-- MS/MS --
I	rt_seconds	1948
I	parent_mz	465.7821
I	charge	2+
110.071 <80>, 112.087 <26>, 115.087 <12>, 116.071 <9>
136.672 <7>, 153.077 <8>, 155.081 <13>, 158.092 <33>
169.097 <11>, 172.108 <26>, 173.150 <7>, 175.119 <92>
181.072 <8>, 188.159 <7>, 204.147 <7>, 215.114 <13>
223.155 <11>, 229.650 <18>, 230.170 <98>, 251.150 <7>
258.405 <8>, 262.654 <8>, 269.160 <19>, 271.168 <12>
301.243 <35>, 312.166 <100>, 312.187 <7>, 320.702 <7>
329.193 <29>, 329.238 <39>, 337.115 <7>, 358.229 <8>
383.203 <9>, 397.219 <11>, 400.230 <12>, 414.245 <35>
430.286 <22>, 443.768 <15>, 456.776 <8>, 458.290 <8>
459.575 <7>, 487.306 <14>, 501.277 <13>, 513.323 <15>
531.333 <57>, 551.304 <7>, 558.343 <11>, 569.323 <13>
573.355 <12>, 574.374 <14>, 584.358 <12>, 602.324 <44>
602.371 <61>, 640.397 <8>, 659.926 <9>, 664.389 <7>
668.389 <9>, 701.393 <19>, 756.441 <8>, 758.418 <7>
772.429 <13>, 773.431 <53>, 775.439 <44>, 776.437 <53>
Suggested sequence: (+229.16)-VTTAPGR (confidence 98%)
Calculated mass: 929.5497 Da
Share of listed intensity explained: 55%
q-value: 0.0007
Measured neutral mass: 929.550 Da
Matched peaks:
312.166	y3-NH3
230.170	intact tag
175.119	y1
602.371	b4
531.333	b3
602.324	y6
329.238	b1
301.243	a1
158.092	y1-NH3
329.193	y3
112.087	imm. R-NH3
430.286	b2
513.323	b3-H2O
574.374	a4
501.277	y5
155.081	internal PG
215.114	y2-NH3
584.358	b4-H2O
400.230	y4
169.097	internal AP
383.203	y4-NH3
756.441	b6
456.776	p-H2O^2

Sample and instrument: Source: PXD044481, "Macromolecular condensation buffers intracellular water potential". Derived from Mus musculus. Experimental condition: material: primary lung fibroblasts; tmt channels: control, hypoosmotic, hyperosmotic, low temperature, high temperature (duplicates) mixed in one run. The peptides come from proteins digested with trypsin. Setup: Q Exactive, HCD.